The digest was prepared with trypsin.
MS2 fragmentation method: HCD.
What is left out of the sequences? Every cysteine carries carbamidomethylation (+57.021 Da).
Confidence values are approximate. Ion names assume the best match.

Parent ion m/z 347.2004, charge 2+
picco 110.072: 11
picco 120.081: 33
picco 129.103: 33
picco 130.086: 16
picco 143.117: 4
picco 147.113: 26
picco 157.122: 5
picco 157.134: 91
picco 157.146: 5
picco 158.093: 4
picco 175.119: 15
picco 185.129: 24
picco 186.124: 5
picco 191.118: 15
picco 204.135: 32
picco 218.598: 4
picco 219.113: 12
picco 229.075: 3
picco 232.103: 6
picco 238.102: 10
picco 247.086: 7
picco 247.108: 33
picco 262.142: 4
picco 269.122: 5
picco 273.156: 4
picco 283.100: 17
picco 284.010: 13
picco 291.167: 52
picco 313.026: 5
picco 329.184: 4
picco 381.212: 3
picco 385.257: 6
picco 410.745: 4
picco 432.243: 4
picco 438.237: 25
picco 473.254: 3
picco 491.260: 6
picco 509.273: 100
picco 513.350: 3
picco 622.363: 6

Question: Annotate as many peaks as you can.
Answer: y1 +K at 147.113, y2 +G at 204.135, y3 +S at 291.167, y4 +F at 438.237, y5 +A at 509.273, y6 +L at 622.363, b2 +AL at 185.129, y1-H2O at 129.103, y1-NH3 at 130.086, y2-H2O at 186.124, y3-H2O at 273.156, y5-H2O at 491.260, a2 at 157.134, internal AF-CO at 191.118, internal AF at 219.113, imm(F) at 120.081

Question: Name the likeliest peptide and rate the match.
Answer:
1. ALAFSGK	confident